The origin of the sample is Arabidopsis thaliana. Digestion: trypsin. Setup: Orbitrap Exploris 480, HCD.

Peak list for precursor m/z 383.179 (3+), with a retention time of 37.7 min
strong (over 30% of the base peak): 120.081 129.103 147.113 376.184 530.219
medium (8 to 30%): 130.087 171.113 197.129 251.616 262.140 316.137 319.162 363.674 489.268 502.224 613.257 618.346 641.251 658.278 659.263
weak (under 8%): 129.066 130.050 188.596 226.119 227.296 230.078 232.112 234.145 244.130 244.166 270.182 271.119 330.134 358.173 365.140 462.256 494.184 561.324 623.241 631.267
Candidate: KC[+45.9877]FLFSGGDK (98%)
Mods: methylthio (MMTS) blocking on C2
Monoisotopic mass: 1146.5202 Da
Matched intensity: 50%
Backbone bonds with an ion: 5 of 9
Observed mass: 1146.515 Da
Residues the ladder does not order: K1-F5
Labelled peaks:
147.11 → y1+
262.14 → y2+
319.16 → y3+
376.18 → y4+
188.60 → y4++
232.11 → y5++
129.10 → y1-H2O+
130.09 → y1-NH3+
244.13 → y2-H2O+
358.17 → y4-H2O+
230.08 → int GGD
120.08 → imm(F)